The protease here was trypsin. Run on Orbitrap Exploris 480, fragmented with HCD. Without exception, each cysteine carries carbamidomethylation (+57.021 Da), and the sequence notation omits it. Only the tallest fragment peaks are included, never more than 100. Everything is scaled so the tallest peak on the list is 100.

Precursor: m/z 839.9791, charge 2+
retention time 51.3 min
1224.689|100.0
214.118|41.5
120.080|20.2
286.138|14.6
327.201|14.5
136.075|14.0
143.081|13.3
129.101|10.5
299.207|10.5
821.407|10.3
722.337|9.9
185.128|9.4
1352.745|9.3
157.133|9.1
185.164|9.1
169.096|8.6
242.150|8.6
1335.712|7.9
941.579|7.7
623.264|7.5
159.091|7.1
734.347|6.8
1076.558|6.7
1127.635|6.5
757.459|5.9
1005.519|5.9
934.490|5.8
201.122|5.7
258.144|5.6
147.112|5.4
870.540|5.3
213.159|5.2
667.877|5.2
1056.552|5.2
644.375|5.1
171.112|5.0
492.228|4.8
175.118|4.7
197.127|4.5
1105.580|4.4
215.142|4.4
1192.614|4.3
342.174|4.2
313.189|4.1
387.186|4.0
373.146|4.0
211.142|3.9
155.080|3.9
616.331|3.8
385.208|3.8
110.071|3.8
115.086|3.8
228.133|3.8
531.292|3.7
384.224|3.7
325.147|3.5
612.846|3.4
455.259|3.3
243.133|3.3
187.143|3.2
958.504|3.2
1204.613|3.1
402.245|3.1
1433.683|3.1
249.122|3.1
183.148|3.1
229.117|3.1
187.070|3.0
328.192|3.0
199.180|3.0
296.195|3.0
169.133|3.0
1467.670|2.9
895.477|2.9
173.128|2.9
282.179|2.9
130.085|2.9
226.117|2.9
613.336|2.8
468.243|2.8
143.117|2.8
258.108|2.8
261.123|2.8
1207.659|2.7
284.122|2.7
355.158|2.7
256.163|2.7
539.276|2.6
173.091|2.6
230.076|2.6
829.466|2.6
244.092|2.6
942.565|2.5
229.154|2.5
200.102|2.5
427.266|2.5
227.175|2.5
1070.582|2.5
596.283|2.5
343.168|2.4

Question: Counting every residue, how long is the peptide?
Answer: 16 residues in total.

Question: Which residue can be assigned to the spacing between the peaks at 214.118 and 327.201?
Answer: A gap of 113.083 fits leucine or isoleucine (L/I), residue mass 113.084.

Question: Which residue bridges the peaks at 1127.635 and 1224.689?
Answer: The separation is 97.054, consistent with proline (P) at residue mass 97.053.

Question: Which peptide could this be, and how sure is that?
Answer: AAALQPGEALLLENLR, probability 99%

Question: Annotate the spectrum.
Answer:
- a2, 115.086
- b2, 143.081
- y1, 175.118
- b3, 214.118
- int(AAL), 256.163
- int(GEA), 258.108
- int(PGE), 284.122
- a4, 299.207
- b4, 327.201
- int(PGEA), 355.158
- int(AALQ), 384.224
- y3, 402.245
- a5, 427.266
- b5, 455.259
- int(PGEAL), 468.243
- y11^2, 612.846
- y5, 644.375
- y12-H2O^2, 667.877
- y6, 757.459
- y7, 870.540
- y8, 941.579
- y10, 1127.635
- y11-NH3, 1207.659
- y11, 1224.689
- y12-NH3, 1335.712
- y12, 1352.745

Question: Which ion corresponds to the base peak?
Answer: It is y11 at m/z 1224.689: the last 11 residues (PGEALLLENLR), charge 1+.